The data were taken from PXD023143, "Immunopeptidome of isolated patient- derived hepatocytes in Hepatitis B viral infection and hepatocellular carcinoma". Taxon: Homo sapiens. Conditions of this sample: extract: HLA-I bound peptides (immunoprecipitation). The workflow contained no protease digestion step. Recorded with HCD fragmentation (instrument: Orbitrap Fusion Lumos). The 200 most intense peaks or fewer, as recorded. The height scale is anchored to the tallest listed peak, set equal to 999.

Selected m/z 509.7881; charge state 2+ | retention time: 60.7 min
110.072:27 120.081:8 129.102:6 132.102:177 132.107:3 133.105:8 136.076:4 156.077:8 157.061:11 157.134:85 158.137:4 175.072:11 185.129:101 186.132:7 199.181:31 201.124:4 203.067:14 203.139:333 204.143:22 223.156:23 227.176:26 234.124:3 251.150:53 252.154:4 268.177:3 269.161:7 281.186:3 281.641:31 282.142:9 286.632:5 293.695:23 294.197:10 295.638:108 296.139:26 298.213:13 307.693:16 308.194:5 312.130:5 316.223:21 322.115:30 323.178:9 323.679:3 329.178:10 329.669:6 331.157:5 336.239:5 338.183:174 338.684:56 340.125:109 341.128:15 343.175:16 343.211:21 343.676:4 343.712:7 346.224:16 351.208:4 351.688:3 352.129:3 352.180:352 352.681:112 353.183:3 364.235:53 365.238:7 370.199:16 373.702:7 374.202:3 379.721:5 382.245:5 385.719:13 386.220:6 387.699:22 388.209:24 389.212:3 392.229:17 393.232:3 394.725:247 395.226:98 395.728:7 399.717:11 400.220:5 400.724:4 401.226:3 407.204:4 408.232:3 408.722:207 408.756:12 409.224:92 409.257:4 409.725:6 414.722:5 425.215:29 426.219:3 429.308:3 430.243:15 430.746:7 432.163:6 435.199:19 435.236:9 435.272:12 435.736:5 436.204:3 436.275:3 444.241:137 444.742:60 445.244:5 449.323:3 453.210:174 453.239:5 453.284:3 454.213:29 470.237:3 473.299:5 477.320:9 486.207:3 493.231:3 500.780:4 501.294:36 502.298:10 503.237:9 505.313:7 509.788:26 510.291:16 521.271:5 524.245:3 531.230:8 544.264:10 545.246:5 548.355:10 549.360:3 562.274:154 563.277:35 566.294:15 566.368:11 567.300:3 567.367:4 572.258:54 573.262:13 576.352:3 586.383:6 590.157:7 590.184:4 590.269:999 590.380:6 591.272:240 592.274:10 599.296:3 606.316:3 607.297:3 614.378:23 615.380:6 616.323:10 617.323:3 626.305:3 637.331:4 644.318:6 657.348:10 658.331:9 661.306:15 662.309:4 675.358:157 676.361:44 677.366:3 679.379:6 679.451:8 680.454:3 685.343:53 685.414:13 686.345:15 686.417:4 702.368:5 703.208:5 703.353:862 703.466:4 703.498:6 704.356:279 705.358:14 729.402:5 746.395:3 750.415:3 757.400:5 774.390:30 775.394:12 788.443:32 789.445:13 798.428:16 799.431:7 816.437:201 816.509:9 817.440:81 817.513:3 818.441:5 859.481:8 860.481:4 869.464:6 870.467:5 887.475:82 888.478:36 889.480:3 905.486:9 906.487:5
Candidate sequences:
1. SDHIHIIAL (secure)
Theoretical neutral mass: 1017.5607 Da
Error: +0.9 ppm
Matched intensity: 82%
Protein's organism: Homo sapiens
Matched peaks: 132.102 (y1), 203.139 (y2), 316.223 (y3), 429.308 (y4), 566.368 (y5), 679.451 (y6), 816.509 (y7), 408.756 (y7^2), 203.067 (b2), 340.125 (b3), 453.210 (b4), 590.269 (b5), 295.638 (b5^2), 703.353 (b6), 352.180 (b6^2), 816.437 (b7), 408.722 (b7^2), 887.475 (b8), 444.241 (b8^2), 185.129 (y2-18), 298.213 (y3-18), 322.115 (b3-18), 435.199 (b4-18), 572.258 (b5-18), 286.632 (b5-18^2), 685.343 (b6-18), 343.175 (b6-18^2), 798.428 (b7-18), 399.717 (b7-18^2), 869.464 (b8-18), 435.236 (b8-18^2), 175.072 (a2), 312.130 (a3), 425.215 (a4), 562.274 (a5), 675.358 (a6), 788.443 (a7), 859.481 (a8), 500.780 (precursor-18^2), 509.788 (precursor^2), 199.181 (int. II-28), 223.156 (int. HI-28), 227.176 (int. II), 251.150 (int. HI), 364.235 (int. IHI), 388.209 (int. HIH), 435.272 (int. HIIA), 477.320 (int. IHII), 501.294 (int. HIHI), 503.237 (int. DHIH), 110.072 (Imm-H), 133.105 (y1+i), 186.132 (y2-18+i), 204.143 (y2+i), 252.154 (int. HI+i), 296.139 (b5^2+i), 341.128 (b3+i), 343.676 (b6-18^2+i), 352.681 (b6^2+i), 353.183 (b6^2+2i), 365.238 (int. IHI+i), 389.212 (int. HIH+i), 400.220 (b7-18^2+i), 400.724 (b7-18^2+2i), 401.226 (b7-18^2+3i), 409.224 (b7^2+i), 409.257 (y7^2+i), 409.725 (b7^2+2i), 426.219 (a4+i), 435.736 (b8-18^2+i), 436.275 (int. HIIA+i), 444.742 (b8^2+i), 445.244 (b8^2+2i), 454.213 (b4+i), 502.298 (int. HIHI+i), 510.291 (precursor^2+i), 563.277 (a5+i), 567.367 (y5+i), 573.262 (b5-18+i), 591.272 (b5+i), 592.274 (b5+2i), 676.361 (a6+i), 677.366 (a6+2i), 680.454 (y6+i), 686.345 (b6-18+i), 704.356 (b6+i), 705.358 (b6+2i), 789.445 (a7+i), 799.431 (b7-18+i), 817.440 (b7+i), 817.513 (y7+i), 818.441 (b7+2i), 860.481 (a8+i), 870.467 (b8-18+i), 888.478 (b8+i), 889.480 (b8+2i)